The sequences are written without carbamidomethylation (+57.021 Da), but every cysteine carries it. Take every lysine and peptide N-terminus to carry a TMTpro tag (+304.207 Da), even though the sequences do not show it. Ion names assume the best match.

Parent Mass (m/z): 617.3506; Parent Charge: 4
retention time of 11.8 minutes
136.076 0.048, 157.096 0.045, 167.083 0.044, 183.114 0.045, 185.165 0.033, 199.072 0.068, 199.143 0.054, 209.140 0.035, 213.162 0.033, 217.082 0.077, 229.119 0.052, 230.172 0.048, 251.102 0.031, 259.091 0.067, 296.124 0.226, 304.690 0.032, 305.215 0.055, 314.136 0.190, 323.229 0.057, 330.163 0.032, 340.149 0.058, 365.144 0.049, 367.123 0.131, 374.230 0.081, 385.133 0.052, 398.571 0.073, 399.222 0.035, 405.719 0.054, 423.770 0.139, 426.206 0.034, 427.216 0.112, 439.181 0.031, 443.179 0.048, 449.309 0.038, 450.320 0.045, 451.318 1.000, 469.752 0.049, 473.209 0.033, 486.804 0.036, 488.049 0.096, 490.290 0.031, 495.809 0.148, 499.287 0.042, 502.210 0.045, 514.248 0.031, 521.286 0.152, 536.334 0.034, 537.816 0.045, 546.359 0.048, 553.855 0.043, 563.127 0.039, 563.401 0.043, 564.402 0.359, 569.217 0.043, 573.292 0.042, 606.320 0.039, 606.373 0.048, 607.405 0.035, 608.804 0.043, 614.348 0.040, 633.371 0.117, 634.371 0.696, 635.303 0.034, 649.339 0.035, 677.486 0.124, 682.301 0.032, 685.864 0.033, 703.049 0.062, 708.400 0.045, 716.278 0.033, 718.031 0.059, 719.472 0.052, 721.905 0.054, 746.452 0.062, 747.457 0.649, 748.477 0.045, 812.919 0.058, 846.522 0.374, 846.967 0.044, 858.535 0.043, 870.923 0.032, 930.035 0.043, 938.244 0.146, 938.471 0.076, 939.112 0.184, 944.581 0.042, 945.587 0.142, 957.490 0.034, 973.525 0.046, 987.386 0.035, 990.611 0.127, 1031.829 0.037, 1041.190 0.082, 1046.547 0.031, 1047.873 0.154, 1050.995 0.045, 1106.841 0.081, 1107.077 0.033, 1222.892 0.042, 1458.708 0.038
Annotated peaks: 451.318 [y1 +K] | 564.402 [y2 +I] | 677.486 [y3 +L] | 990.611 [y6 +PSE] | 495.809 [y6^2] | 521.286 [b2 +SE] | 634.371 [b3 +L] | 747.457 [b4 +I] | 846.522 [b5 +V] | 945.587 [b6 +V] | 486.804 [y6-18^2] | 606.373 [a3] | 199.072 [int(SE-18)] | 199.143 [int(VV)] | 217.082 [int(SE)] | 229.119 [int(VE)] | 259.091 [int(EE)] | 296.124 [int(SEP-18)] | 314.136 [int(SEP)] | 330.163 [int(SEL)] | 427.216 [int(PSEL)] | 305.215 [whole tag]
ID: SELIVVEEGSEPSELIK
Confidence: firm
Other candidates: nothing close
Formula: C97[13C]14H186N20[15N]4O37
Cleavages seen: 9 of 16
From protein: Scinderin (SCIN, Q9Y6U3)
Location: 206-222
Organism: Homo sapiens
Stretches of unproven order: S1-E2, E7-E11, P12-E14

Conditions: The biological material was derived from Homo sapiens. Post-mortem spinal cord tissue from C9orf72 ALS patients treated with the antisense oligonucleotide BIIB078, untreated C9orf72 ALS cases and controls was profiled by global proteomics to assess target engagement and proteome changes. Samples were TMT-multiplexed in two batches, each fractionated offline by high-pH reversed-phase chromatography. Sample conditions: run type: fraction series; material: spinal cord tissue; extract: high-pH reversed-phase peptide fraction; fraction: 56. Digestion of the proteins employed trypsin. MS2 spectra: HCD, acquired on Orbitrap Astral.